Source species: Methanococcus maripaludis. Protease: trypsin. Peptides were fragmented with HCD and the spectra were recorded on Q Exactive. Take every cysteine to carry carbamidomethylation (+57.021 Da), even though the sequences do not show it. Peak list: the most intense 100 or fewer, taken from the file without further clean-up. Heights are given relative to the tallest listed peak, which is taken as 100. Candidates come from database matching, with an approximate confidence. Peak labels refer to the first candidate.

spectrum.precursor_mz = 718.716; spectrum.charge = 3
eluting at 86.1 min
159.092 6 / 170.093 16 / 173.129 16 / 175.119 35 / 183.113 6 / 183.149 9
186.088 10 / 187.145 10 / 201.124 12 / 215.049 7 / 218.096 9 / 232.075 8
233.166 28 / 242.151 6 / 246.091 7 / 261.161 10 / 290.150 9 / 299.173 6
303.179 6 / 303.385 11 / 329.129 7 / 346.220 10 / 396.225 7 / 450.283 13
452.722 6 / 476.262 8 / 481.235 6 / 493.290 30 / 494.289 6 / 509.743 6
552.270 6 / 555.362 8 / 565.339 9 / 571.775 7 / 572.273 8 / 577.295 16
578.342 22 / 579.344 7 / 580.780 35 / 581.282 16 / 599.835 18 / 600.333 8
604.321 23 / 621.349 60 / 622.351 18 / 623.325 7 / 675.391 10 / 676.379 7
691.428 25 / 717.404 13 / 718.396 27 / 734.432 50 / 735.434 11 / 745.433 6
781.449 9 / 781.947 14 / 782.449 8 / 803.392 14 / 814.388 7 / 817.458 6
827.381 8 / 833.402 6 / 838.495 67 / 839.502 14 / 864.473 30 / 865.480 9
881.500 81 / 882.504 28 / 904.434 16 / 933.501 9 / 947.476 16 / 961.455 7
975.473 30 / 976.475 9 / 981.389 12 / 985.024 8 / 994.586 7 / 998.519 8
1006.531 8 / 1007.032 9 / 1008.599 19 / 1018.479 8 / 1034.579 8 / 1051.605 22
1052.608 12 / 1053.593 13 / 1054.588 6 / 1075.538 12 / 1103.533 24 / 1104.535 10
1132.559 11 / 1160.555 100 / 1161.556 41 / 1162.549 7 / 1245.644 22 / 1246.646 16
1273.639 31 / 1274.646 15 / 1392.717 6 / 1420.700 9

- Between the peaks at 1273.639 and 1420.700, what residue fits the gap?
  With a residue mass of 147.068, phenylalanine (F) matches the gap of 147.061.

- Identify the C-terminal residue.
  R (arginine).

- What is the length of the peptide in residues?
  18 residues in total.

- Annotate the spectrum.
  175.119 y1; 186.088 int. QG; 233.166 int. IF-28; 242.151 int. IQ; 261.161 int. IF; 290.150 b3; 299.173 int. QGI; 346.220 y2; 452.722 b8(2+); 476.262 y3-17; 493.290 y3; 494.289 y3 M+1; 552.270 b10(2+); 571.775 b11-18(2+); 572.273 b11-17(2+); 577.295 b5; 580.780 b11(2+); 581.282 b11(2+) M+1; 604.321 y4-17; 621.349 y4; 622.351 y4 M+1; 676.379 y11(2+); 734.432 y5; 735.434 y5 M+1; 803.392 b7; 864.473 y6-17; 865.480 y6-17 M+1; 881.500 y6; 882.504 y6 M+1; 904.434 b8; 947.476 a9; 975.473 b9; 976.475 b9 M+1; 994.586 y7; 1006.531 y16(2+); 1007.032 y16(2+) M+1; 1034.579 y8-17; 1051.605 y8; 1052.608 y8 M+1; 1075.538 a10; 1103.533 b10; 1104.535 b10 M+1; 1132.559 a11; 1160.555 b11; 1161.556 b11 M+1; 1245.644 a12; 1246.646 a12 M+1; 1273.639 b12; 1274.646 b12 M+1; 1392.717 a13; 1420.700 b13

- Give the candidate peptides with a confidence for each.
  AAFMRPETAQGIFIQFK(carb)R
Confidence in the match: 90%